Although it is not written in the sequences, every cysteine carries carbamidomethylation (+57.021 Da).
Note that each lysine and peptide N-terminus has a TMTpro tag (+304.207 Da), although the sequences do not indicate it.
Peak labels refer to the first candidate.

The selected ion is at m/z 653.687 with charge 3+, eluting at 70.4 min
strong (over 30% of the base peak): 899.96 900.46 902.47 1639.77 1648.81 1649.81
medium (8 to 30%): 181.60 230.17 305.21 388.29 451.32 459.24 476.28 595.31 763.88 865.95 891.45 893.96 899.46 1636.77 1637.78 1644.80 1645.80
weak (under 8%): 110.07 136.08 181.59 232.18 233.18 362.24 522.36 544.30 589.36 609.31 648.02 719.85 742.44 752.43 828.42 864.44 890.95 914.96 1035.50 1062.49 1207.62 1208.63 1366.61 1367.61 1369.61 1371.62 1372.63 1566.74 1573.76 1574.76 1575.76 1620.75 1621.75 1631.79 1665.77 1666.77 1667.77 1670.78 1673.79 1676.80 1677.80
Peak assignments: 451.32 (y1); 522.36 (y2); 742.44 (y4); 1207.62 (y8); 362.24 (b1); 476.28 (b2); 589.36 (b3); 752.43 (b4); 595.31 (y8-H2O++); 648.02 (p-NH3+++); 136.08 (imm Y); 305.21 (intact tag); 1208.63 (y8 13C)
Peptide candidates:
#1 GNIYSLNEGYAK and a sodium ion in place of a proton (+21.982 Da), position not fixed by the fragments [low]

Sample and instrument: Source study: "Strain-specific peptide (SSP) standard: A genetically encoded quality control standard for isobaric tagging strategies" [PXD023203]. Source organism: Mus musculus. A TMTpro 16-plex reference sample built from liver proteomes of eight genetically divergent mouse strains serves as a standard to measure reporter-ion interference, using peptides carrying strain-specific missense variants. The same mixed standard was injected in triplicate with three acquisition methods (high-resolution MS2, SPS-MS3, real-time-search MS3), each with and without FAIMS ion mobility. Experimental condition: material: liver; mixed channels: liver from 8 mouse strains (129S1/SvImJ, A/J, C57BL/6J, CAST/EiJ, NOD/ShiLtJ, NZO/HlLtJ, PWK/PhJ, WSB/EiJ). The proteins underwent trypsin digestion. Spectra from Orbitrap Eclipse, fragmentation method HCD.